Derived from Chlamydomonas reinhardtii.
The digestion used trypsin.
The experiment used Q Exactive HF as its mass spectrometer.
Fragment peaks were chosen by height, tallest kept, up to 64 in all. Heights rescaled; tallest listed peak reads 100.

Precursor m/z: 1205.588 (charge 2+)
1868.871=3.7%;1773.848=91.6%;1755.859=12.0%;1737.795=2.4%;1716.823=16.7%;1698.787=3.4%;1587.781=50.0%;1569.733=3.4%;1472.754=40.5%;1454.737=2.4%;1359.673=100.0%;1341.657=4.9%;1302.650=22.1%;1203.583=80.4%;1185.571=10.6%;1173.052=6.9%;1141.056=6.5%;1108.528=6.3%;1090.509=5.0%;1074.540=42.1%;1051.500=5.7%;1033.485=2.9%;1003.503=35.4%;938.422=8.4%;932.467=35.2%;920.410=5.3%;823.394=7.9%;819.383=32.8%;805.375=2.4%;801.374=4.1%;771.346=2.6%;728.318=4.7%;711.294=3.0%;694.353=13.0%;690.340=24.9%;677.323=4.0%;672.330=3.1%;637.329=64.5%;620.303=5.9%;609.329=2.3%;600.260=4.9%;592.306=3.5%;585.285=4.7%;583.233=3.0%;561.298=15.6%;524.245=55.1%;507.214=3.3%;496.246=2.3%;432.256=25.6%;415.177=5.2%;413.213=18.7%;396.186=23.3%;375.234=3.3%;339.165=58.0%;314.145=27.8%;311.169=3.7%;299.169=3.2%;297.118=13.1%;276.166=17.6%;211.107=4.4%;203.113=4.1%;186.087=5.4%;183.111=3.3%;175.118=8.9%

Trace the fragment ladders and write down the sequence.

The precursor sits at m/z 1205.588 with charge 2+, so the neutral mass is 2409.161 Da.

For the y series, read from the C-terminus and start from water plus a proton (19.018):
y1 175.118: +156.100 = R
y2 276.166: +101.048 = T
y3 375.234: +99.068 = V
y4 432.256: +57.022 = G
y5 561.298: +129.042 = E
y6 690.340: +129.042 = E
y7 819.383: +129.043 = E
y8 932.467: +113.084 = L/I
y9 1003.503: +71.036 = A
y10 1074.540: +71.037 = A
y11 1203.583: +129.043 = E
y12 1302.650: +99.067 = V
y13 1359.673: +57.023 = G
y14 1472.754: +113.081 = L/I
y15 1587.781: +115.027 = D
y16 1716.823: +129.042 = E
y17 1773.848: +57.025 = G
Difference between MH+ and the last y ion: 636.32 = a stretch of undetermined residues

The b ladder begins at 1.007 (a proton) and is read from the N-terminus:
b 211.107: +210.100 = a stretch of undetermined residues
b 339.165: +128.058 = Q
b 396.186: +57.021 = G
b 524.245: +128.059 = Q
b 637.329: +113.084 = L/I
b 694.353: +57.024 = G
b 823.394: +129.041 = E
b 938.422: +115.028 = D
b 1051.500: +113.078 = L/I
b 1108.528: +57.028 = G

Putting the steps together: {210.100}QGQLGEDLGVEAALEEEGVTR. This is not a full sequence. Read L as L or I.

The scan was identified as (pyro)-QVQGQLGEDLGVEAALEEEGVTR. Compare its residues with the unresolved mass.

210.100 Da is (pyro)-QV, whose residues add up to 210.100.
Total: 2409.166 Da calculated, 2409.161 Da from the precursor.

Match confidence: confident, 99%
Fragment ions:
mz,ion
175.118,y1 +R
276.166,y2 +T
375.234,y3 +V
432.256,y4 +G
561.298,y5 +E
690.340,y6 +E
819.383,y7 +E
932.467,y8 +L
1003.503,y9 +A
1074.540,y10 +A
1203.583,y11 +E
1302.650,y12 +V
1359.673,y13 +G
1472.754,y14 +L
1587.781,y15 +D
1716.823,y16 +E
1773.848,y17 +G
211.107,b2 +(pyro)-QV
339.165,b3 +Q
396.186,b4 +G
524.245,b5 +Q
637.329,b6 +L
694.353,b7 +G
823.394,b8 +E
938.422,b9 +D
1051.500,b10 +L
1108.528,b11 +G
672.330,y6-H2O
801.374,y7-H2O
1185.571,y11-H2O
1341.657,y13-H2O
1454.737,y14-H2O
1141.056,y22-H2O++
507.214,b5-NH3
620.303,b6-NH3
677.323,b7-NH3
805.375,b8-H2O
920.410,b9-H2O
1033.485,b10-H2O
1090.509,b11-H2O
183.111,a2
311.169,a3
186.087,int(QG)
299.169,int(GQL)
314.145,int(QGQ)
413.213,int(VQGQ)